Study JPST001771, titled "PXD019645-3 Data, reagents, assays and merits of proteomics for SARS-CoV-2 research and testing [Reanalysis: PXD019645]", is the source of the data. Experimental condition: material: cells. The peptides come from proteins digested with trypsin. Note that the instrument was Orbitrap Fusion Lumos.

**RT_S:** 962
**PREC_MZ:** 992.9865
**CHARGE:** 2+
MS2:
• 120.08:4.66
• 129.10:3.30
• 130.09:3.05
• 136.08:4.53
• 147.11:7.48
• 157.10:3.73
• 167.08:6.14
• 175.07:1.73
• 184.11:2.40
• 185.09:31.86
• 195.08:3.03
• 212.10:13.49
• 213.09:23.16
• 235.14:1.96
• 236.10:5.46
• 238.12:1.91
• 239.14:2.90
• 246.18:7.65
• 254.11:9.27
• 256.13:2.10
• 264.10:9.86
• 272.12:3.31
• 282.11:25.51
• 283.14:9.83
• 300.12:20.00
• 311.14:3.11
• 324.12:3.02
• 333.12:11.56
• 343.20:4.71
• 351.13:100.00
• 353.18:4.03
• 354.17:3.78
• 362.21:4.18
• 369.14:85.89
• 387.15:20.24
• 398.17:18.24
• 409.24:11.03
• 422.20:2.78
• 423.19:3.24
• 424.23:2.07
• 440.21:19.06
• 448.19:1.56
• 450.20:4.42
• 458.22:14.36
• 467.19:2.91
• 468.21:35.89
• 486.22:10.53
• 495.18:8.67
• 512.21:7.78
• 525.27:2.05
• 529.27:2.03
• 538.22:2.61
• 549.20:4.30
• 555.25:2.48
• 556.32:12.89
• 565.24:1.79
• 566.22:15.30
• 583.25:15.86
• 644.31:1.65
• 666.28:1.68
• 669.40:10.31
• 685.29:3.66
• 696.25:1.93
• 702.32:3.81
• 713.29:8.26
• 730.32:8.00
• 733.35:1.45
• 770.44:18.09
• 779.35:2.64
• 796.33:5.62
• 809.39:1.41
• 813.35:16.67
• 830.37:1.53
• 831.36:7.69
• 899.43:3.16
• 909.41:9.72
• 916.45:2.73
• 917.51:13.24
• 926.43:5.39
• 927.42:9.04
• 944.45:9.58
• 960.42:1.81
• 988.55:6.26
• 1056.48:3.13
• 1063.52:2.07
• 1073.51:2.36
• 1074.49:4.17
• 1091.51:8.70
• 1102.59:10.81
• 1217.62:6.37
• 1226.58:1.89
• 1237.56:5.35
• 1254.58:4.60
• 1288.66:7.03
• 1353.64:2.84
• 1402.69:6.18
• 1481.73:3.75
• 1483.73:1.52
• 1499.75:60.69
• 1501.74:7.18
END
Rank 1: DPSSVPNADNAFTLFYVK (secure, 99%)
Theoretical neutral mass: 1983.9578 Da | Mass error: +0.3 ppm | Intensity explained: 59% | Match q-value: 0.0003 | Order not fixed by the main ion series: D1-P2
Annotated peaks: 120.08 Imm-F, 129.10 y(1)-18, 130.09 y(1)-17, 136.08 Imm-Y, 147.11 y(1), 175.07 int(SS), 184.11 int(PN-28), 185.09 a(2), 195.08 b(2)-18, 212.10 int(PN), 213.09 b(2), 246.18 y(2), 272.12 a(3), 282.11 b(3)-18, 283.14 int(PNA), 300.12 b(3), 311.14 int(FY), 362.21 int(FTL), 369.14 b(4)-18, 387.15 b(4), 398.17 int(PNAD), 409.24 y(3), 424.23 int(LFY), 448.19 int(DNAF), 458.22 a(5), 468.21 b(5)-18, 486.22 b(5), 512.21 int(PNADN), 525.27 int(TLFY), 556.32 y(4), 583.25 int(PNADNA), 669.40 y(5), 770.44 y(6), 917.51 y(7), 988.55 y(8), 1102.59 y(9), 1217.62 y(10), 1288.66 y(11), 1402.69 y(12), 1481.73 y(13)-18, 1499.75 y(13)